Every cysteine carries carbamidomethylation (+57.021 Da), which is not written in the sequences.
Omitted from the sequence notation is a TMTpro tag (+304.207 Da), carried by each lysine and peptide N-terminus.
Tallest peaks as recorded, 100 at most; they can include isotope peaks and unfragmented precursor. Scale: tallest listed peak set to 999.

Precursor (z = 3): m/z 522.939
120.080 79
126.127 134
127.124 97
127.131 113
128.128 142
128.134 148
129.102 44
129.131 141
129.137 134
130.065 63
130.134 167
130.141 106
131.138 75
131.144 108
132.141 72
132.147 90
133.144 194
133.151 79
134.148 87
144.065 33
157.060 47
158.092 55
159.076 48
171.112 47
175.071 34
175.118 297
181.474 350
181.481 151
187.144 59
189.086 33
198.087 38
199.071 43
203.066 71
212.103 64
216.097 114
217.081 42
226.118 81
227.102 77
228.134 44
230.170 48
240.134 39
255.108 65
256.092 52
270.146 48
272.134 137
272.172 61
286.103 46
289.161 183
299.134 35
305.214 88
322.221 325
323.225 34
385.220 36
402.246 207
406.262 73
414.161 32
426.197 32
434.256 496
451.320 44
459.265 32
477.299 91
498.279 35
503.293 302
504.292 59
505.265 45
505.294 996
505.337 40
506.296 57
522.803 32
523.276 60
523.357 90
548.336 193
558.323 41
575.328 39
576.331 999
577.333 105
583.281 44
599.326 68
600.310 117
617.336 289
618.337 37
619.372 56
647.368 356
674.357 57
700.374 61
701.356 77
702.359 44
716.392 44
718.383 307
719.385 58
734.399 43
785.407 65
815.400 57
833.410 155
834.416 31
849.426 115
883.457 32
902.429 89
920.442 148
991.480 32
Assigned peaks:
| m/z | ion |
|---|---|
| 126.127 | reporter |
| 127.124 | reporter |
| 127.131 | reporter |
| 128.128 | reporter |
| 128.134 | reporter |
| 129.131 | reporter |
| 129.137 | reporter |
| 130.134 | reporter |
| 130.141 | reporter |
| 131.138 | reporter |
| 131.144 | reporter |
| 132.141 | reporter |
| 132.147 | reporter |
| 133.144 | reporter |
| 133.151 | reporter |
| 134.148 | reporter |
| 158.092 | y(1)-NH3 |
| 159.076 | int(AS) |
| 175.071 | int(SN[Deamidated]-CO) |
| 175.118 | y(1) |
| 189.086 | int(N[Deamidated]T-CO) |
| 198.087 | int(TN-H2O) |
| 199.071 | int(N[Deamidated]T-H2O) |
| 203.066 | int(SN[Deamidated]) |
| 216.097 | int(TN) |
| 217.081 | int(N[Deamidated]T) |
| 228.134 | int(LN) |
| 272.134 | y(2)-NH3 |
| 289.161 | y(2) |
| 305.214 | tag ion |
| 385.220 | y(3)-NH3 |
| 402.246 | y(3) |
| 406.262 | a(1) |
| 434.256 | b(1) |
| 477.299 | a(2) |
| 503.293 | y(4) |
| 504.292 | y(4) isotope |
| 505.294 | b(2) |
| 506.296 | b(2) isotope |
| 548.336 | a(3) |
| 558.323 | b(3)-H2O |
| 576.331 | b(3) |
| 577.333 | b(3) isotope |
| 599.326 | y(5)-H2O |
| 600.310 | y(5)-NH3 |
| 617.336 | y(5) |
| 618.337 | y(5) isotope |
| 619.372 | a(4) |
| 647.368 | b(4) |
| 700.374 | y(6)-H2O |
| 701.356 | y(6)-NH3 |
| 702.359 | y(6)-NH3 isotope |
| 716.392 | b(5)-H2O |
| 718.383 | y(6) |
| 719.385 | y(6) isotope |
| 734.399 | b(5) |
| 815.400 | y(7)-H2O |
| 833.410 | y(7) |
| 834.416 | y(7) isotope |
| 849.426 | b(6) |
| 902.429 | y(8)-H2O |
| 920.442 | y(8) |
| 991.480 | y(9) |
Peptide: EAAASN[Deamidated]TNTLNR 0.99
Mods: deamidation on N6 | Elemental formula: C57[13C]7H108N18[15N]2O25 | Intensity explained: 78%

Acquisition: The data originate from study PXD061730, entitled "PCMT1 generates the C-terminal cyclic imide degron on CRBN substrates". Organisms in this study: Homo sapiens and Mus musculus. Urea lysis, reduction and alkylation, methanol-chloroform precipitation, Lys-C/trypsin digestion, TMTpro 16-plex labelling, high-pH reverse-phase fractionation into 20 pooled fractions, LC-MS/MS on an Orbitrap Eclipse. Conditions of this sample: run type: fraction series; material: hippocampus; tmt channels: wild type and Crbn knockout mice (4 each); fraction: 4. Protease for the digest: trypsin. Peptides were fragmented with HCD and the spectra were recorded on Orbitrap Eclipse.